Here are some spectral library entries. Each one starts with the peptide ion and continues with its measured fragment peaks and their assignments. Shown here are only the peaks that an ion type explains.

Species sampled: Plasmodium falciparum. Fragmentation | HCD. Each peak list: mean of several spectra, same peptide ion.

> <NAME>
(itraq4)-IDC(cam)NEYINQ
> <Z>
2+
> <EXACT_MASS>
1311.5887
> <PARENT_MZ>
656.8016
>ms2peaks
101.072  70 "imm(Q)"
102.056  140 "imm(E)"
130.051  300 "y1-NH3"
136.077  801 "imm(Y)"
145.109  266 "tag ion"
147.077  375 "y1"
228.136  68 "internal IN"
244.095  688 "y2-NH3"
258.195  101 "b1"
261.121  360 "y2"
373.224  260 "b2"
533.256  116 "b3"
647.299  372 "b4"
748.348  186 "a5"
776.343  1000 "b5"
911.412  130 "a6"
939.408  318 "b6"
Confidence in the match: confident

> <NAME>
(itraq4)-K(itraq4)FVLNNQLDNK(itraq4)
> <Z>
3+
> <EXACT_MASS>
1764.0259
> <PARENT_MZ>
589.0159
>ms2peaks
145.109  394 "tag ion"
291.215  910 "y1"
332.225  196 "b3++"
388.231  341 "y2-NH3"
405.258  1000 "y2"
445.789  425 "b5++"
494.299  166 "b6-NH3++"
502.810  659 "b6++"
520.285  876 "y3"
557.839  876 "b7-H2O++"
566.837  480 "b7++"
583.016  839 "prec-H2O+++"
633.369  842 "y4"
663.443  280 "b3"
Confidence in the match: confident